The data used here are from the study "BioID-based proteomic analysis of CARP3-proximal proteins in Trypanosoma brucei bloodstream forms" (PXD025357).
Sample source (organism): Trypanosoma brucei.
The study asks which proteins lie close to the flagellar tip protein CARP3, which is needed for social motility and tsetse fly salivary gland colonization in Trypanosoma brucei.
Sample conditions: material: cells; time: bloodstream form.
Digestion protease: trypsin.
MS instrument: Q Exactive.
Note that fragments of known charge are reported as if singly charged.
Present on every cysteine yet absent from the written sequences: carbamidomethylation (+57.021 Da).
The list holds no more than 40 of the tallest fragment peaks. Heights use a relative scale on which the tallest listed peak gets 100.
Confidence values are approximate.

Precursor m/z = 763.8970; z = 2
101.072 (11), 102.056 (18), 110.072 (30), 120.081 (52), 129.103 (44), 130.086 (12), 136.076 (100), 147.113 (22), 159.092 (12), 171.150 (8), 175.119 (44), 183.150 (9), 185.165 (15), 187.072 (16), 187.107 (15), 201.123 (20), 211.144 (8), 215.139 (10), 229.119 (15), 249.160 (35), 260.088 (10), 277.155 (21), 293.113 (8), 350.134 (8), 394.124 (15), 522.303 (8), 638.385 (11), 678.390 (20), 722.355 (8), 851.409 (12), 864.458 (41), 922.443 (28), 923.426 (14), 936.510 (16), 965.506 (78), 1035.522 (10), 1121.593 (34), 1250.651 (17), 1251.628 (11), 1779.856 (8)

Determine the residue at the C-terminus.
The residue is arginine (R).

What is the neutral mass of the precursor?
M = (m/z − 1.00728) × 2 = 1525.779 Da.

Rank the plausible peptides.
LYEGVTGEGVYAIR (high)

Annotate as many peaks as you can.
imm. Y 136.08 | y9 965.51 | y1 175.12 | y8 864.46 | a2 249.16 | y11 1121.59 | b2 277.16 | int. VT 201.12 | y6 678.39 | imm. E 102.06 | int. EG 187.07 | int. YE 293.11 | int. YEG 350.13 | y4 522.30

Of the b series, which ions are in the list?
b2.